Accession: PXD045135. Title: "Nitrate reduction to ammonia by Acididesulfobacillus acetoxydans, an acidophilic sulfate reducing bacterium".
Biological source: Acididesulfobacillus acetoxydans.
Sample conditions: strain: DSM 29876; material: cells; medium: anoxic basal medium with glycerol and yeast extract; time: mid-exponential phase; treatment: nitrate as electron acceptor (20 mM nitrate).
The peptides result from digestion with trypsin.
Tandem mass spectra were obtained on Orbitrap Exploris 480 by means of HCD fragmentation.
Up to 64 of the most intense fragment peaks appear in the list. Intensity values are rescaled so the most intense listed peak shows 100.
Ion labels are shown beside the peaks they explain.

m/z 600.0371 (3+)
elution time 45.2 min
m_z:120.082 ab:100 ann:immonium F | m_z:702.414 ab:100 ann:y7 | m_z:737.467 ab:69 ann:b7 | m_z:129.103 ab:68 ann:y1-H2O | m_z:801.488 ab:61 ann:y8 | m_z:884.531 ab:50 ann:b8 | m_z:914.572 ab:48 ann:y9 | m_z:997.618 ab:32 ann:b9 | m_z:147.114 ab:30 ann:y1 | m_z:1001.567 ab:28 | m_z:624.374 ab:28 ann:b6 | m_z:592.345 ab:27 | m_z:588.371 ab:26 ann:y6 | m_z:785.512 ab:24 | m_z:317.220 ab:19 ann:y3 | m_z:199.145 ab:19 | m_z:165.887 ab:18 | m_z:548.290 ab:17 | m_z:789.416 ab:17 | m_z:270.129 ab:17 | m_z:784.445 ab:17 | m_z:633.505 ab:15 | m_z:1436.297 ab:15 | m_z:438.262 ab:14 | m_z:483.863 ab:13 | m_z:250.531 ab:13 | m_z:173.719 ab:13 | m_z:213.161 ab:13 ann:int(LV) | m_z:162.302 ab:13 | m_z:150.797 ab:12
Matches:
1. VKGEPLLFLVNSLAAVK (99%)
PTMs: none; Error: +7.3 ppm; Matched intensity: 69%; Cleavages seen: 8 of 16; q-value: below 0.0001; Protein: DUF948 domain-containing protein (DEACI_0705, A0A8S0XAL3); Residues: 83-99; Order taken from the database: V1-L6, S12-A14, A15-V16